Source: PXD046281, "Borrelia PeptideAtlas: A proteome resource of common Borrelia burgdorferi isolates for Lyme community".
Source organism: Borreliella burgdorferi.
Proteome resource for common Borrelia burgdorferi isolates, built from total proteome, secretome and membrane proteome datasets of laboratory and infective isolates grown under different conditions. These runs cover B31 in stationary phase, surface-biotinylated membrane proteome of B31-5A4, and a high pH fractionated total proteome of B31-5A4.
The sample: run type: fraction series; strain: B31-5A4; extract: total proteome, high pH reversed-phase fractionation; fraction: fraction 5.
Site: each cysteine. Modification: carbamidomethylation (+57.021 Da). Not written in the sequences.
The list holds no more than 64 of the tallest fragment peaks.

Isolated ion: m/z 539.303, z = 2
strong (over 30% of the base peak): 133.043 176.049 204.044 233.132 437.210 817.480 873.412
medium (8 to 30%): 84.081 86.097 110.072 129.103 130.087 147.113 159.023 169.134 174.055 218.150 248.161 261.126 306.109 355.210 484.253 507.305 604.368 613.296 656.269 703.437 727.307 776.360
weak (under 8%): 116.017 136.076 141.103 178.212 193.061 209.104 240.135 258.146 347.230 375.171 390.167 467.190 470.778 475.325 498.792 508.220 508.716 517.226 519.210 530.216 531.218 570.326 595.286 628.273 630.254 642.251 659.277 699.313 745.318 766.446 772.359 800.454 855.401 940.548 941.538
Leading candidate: M[Oxidation]INVEKVTK
Match confidence: confident
Could also be: none close
Molecular formula: C46H84N12O15S | Theoretical neutral mass: 1076.5900 Da | Intensity explained: 25% | Bond coverage: 7 of 8 | Observed mass: 1076.591 Da | Order not shown by the fragments: M1-I2
Annotated peaks: 84.081 Imm-K-NH3, 86.097 Imm-L/I, 129.103 y1-H2O, 130.087 y1-NH3, 147.113 y1, 233.132 a2, 248.161 y2, 261.126 b2, 347.230 y3, 375.171 b3, 475.325 y4, 507.305 precursor-CH4SO²⁺, 604.368 y5, 703.437 y6, 766.446 b7-CH4SO, 800.454 y7-NH3, 817.480 y7